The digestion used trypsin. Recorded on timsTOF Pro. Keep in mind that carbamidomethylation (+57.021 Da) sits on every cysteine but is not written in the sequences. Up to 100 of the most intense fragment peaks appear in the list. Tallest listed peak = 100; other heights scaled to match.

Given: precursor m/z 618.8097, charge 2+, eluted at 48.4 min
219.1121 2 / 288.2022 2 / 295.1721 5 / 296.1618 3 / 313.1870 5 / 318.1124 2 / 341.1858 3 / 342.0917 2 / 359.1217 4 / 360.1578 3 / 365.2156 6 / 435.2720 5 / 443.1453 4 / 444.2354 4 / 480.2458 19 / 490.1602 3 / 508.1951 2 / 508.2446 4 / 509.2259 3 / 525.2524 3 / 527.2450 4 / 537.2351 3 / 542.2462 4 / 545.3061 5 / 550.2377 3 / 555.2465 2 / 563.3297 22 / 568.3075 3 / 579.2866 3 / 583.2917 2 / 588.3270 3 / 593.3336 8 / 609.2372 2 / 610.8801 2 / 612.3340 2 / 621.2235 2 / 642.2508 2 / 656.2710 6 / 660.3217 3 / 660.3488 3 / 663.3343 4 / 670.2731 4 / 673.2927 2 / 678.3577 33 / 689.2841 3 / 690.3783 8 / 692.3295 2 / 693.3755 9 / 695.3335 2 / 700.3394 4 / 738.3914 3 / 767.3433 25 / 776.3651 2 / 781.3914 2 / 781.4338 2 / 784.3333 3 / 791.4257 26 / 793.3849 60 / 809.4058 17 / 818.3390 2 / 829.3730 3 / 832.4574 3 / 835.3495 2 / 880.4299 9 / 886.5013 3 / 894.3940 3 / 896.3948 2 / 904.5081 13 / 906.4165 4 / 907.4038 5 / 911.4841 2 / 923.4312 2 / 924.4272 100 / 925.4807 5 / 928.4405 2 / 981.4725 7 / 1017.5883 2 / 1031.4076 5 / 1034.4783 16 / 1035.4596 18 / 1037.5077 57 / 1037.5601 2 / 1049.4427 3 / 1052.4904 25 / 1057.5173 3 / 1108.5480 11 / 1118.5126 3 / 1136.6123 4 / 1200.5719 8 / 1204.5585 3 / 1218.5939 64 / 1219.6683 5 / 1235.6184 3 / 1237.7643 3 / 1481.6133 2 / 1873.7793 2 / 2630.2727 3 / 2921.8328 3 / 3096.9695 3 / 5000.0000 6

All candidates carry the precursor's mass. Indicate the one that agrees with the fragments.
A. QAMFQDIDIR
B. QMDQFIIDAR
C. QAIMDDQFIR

Candidate C. The counts of b and y ions that match are 3 for A, 1 for B and 9 for C.

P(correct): 99%
Identified fragments: 288.2022 [y2] | 435.2720 [y3] | 563.3297 [y4] | 678.3577 [y5] | 793.3849 [y6] | 924.4272 [y7] | 1037.5077 [y8] | 1108.5480 [y9] | 313.1870 [b3] | 660.3488 [y5-H2O] | 776.3651 [y6-NH3] | 906.4165 [y7-H2O] | 907.4038 [y7-NH3] | 296.1618 [b3-NH3] | 656.2710 [b6-H2O] | 784.3333 [b7-H2O] | 359.1217 [int(DDQ)] | 360.1578 [int(IMD)] | 490.1602 [int(MDDQ)]